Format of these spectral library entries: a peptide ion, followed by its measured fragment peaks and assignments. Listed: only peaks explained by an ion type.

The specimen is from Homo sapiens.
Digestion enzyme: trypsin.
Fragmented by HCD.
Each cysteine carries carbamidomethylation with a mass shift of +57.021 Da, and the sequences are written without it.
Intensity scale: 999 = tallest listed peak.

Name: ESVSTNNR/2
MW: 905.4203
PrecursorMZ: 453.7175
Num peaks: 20
158.093 19 y1-NH3
159.113 108 int. SV-CO
169.098 17 int. SV-H2O
175.119 130 y1
187.109 49 int. SV
189.087 75 a2
199.072 193 b2-H2O
217.083 27 b2
272.136 64 y2-NH3
289.162 119 y2
298.140 45 b3-H2O
385.173 50 b4-H2O
386.178 63 y3-NH3
403.205 310 y3
504.253 402 y4
573.275 80 y5-H2O
574.258 94 y5-NH3
591.286 999 y5
690.355 177 y6
777.388 19 y7
Match confidence: 99%

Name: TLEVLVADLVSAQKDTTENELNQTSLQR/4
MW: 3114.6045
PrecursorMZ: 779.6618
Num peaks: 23
175.119 246 y1
187.144 999 a2
201.124 134 int. SL
213.160 112 int. VL
215.139 592 b2
229.119 144 int. EV
303.177 143 y2
342.203 149 int. LEV
344.182 475 b3
399.222 142 int. LVAD
416.263 127 y3
443.251 250 b4
503.295 401 y4
538.326 148 b5-H2O
556.336 171 b5
604.342 635 y5
655.405 114 b6
732.401 329 y6
829.413 182 y7-NH3
841.469 169 b8
846.443 940 y7
959.530 262 y8
1032.001 147 y18^2+
Match confidence: 99%